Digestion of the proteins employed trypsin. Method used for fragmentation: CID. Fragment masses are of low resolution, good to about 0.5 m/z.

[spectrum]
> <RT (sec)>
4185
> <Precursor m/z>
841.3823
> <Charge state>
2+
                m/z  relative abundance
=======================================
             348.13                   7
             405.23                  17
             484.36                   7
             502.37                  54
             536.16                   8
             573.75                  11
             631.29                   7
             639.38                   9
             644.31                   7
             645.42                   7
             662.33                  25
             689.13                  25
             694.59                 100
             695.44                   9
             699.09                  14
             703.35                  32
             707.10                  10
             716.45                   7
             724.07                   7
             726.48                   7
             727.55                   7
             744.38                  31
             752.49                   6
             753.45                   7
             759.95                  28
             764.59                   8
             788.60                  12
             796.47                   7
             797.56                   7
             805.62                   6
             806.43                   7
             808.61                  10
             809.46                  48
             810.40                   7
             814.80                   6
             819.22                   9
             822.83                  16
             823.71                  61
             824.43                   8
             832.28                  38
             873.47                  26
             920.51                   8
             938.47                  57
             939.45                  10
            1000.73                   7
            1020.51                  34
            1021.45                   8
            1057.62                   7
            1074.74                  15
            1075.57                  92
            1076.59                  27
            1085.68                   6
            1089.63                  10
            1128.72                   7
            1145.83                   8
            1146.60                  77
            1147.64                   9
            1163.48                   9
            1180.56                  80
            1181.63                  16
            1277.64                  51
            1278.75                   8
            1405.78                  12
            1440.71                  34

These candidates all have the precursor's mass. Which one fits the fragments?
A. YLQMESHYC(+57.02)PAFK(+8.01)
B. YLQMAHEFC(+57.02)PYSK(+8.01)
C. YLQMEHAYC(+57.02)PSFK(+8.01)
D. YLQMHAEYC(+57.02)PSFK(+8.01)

Candidate B. b and y ions that find a matching peak: 11 for A, 20 for B, 12 for C and 14 for D.

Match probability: 99%
Peaks accounted for: {"y3 or b3": 405.23, "y4-H2O": 484.36, "y4": 502.37, "y9(2+)": 573.75, "y10(2+) or b10(2+)": 639.38, "y5-H2O": 644.31, "y5": 662.33, "y11(2+)": 703.35, "a6": 716.45, "b6-H2O": 726.48, "b6": 744.38, "y12(2+)": 759.95, "b12(2+)": 764.59, "y6": 809.46, "y6+i": 810.40, "p-H2O(2+)": 832.28, "b7": 873.47, "y7-H2O": 920.51, "y7": 938.47, "y7+i": 939.45, "b8": 1020.51, "b8+i": 1021.45, "y8-H2O": 1057.62, "y8": 1075.57, "y8+i": 1076.59, "y9-H2O": 1128.72, "y9": 1146.60, "y9+i": 1147.64, "b9-NH3": 1163.48, "b9": 1180.56, "b9+i": 1181.63, "y10": 1277.64, "y10+i": 1278.75, "y11": 1405.78, "b11": 1440.71}